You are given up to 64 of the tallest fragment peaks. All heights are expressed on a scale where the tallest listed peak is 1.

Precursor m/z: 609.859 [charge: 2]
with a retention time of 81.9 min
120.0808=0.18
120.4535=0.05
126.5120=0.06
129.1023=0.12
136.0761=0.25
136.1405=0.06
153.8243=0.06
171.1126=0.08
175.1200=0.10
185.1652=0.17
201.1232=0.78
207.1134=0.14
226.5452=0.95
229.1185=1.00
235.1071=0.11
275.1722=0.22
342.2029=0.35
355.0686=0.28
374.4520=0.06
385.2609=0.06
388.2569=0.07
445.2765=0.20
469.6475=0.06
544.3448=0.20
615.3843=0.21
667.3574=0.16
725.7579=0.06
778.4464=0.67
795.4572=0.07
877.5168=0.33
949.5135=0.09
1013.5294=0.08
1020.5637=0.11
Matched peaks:
275.17 y3 +GAK
388.26 y4 +I
445.28 y5 +G
544.34 y6 +V
615.38 y7 +A
778.45 y8 +Y
877.52 y9 +V
229.12 b2 +DL
342.20 b3 +L
129.10 y1-H2O
201.12 a2
171.11 internal-AV
207.11 internal-YA-CO
235.11 internal-YA
136.08 immonium Y
Best match: DLLVYAVGIGAK (99%)
PTMs: none; Molecular formula: C57H95N13O16; Matched intensity: 64%; Bond coverage: 8 of 11; Stretches of unproven order: D1-L2, G10-K12

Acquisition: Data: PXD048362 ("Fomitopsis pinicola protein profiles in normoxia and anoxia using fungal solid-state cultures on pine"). Organism of origin: Fomitopsis pinicola. The enzyme used for digestion was trypsin. Spectra from Orbitrap Exploris 480.